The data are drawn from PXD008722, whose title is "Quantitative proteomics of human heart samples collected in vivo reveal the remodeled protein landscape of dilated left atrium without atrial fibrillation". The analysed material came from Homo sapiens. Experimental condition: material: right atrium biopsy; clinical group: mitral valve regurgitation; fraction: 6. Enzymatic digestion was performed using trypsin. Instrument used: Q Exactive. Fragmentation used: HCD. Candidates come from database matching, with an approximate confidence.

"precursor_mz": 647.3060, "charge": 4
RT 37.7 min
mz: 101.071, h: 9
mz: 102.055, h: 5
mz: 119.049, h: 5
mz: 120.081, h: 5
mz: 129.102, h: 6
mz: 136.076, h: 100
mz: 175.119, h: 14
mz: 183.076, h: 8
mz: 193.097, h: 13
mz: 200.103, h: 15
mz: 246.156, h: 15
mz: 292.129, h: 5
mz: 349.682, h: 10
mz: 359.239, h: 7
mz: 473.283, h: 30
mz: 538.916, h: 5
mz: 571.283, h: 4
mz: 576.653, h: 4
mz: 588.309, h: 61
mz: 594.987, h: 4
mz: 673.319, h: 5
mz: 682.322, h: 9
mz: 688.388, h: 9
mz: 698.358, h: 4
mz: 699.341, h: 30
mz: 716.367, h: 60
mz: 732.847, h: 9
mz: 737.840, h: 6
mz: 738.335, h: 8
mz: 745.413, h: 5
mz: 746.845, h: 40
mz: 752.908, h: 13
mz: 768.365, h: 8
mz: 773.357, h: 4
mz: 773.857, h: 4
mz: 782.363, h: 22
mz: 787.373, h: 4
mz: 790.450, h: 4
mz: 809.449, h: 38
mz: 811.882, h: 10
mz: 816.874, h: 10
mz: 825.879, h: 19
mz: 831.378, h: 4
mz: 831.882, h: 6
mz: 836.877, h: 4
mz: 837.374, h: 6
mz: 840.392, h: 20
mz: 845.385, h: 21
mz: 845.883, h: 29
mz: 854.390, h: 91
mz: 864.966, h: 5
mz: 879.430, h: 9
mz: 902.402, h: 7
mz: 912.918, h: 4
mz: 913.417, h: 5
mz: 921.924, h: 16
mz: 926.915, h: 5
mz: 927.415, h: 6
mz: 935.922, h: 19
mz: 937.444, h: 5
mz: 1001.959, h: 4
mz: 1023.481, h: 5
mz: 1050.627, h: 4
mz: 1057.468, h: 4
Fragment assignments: [(175.119, "y1 +R"), (246.156, "y2 +A"), (359.239, "y3 +I"), (473.283, "y4 +N"), (588.309, "y5 +D"), (716.367, "y6 +Q"), (879.430, "y7 +Y"), (1023.481, "y9 +SG"), (787.373, "b6"), (902.402, "b7 +D"), (682.322, "b11(2+)"), (746.845, "b12(2+) +E"), (782.363, "b13(2+) +A"), (825.879, "b14(2+) +S"), (854.390, "b15(2+) +G"), (935.922, "b16(2+) +Y"), (1057.468, "b18(2+) +QD"), (571.283, "y5-NH3"), (698.358, "y6-H2O"), (699.341, "y6-NH3"), (349.682, "y6-H2O(2+)"), (673.319, "b11-H2O(2+)"), (737.840, "b12-H2O(2+)"), (738.335, "b12-NH3(2+)"), (773.357, "b13-H2O(2+)"), (773.857, "b13-NH3(2+)"), (816.874, "b14-H2O(2+)"), (845.385, "b15-H2O(2+)"), (845.883, "b15-NH3(2+)"), (926.915, "b16-H2O(2+)"), (927.415, "b16-NH3(2+)"), (101.071, "a1"), (292.129, "int. YQ"), (102.055, "imm E"), (120.081, "imm F"), (136.076, "imm Y")]
Possible identities:
  QMRELEDRFASEASGYQDNIAR, 0.99
Precursor error: +0.8 ppm
Share of listed intensity explained: 74%
Bond coverage: 13 of 21
Protein match: Desmin (DES, P17661)
Location: 348-369
Protein's organism: Homo sapiens
Precursor neutral mass: 2585.195 Da
Order taken from the database: Q1-E6, R8-S11